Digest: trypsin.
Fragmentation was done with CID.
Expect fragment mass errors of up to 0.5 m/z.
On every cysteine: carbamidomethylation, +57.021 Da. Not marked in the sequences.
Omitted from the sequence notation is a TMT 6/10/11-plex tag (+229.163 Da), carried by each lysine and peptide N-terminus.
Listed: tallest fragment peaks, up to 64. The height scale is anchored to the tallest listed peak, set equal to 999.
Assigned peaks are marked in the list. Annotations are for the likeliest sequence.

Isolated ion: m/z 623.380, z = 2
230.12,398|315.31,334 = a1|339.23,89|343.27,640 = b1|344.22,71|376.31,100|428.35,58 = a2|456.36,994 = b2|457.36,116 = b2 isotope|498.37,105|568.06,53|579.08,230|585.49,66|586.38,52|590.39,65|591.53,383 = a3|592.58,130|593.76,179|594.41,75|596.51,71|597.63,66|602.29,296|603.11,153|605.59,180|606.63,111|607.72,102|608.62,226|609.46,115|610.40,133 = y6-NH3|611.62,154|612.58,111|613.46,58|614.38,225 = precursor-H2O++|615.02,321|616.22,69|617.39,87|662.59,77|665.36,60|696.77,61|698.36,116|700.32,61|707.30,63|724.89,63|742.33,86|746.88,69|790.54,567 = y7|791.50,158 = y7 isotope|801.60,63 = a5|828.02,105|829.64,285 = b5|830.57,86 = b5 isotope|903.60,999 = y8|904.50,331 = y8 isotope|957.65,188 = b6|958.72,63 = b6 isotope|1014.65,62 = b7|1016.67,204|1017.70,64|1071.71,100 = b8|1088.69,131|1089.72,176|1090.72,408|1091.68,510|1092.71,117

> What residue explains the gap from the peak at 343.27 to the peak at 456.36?
A difference of 113.09 is observed; it matches leucine or isoleucine (L/I), residue mass 113.08.

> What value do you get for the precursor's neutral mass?
Evaluating 2 × (m/z − 1.00728) gives 1244.745 Da.

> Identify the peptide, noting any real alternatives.
1. ILYPIQGGR (98%)

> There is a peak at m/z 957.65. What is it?
The peak at m/z 957.65 is the ion b6, which here means the first 6 residues (ILYPIQ), charge 1+.

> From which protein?
Macrosialin (Cd68, P31996), residues 150 to 158.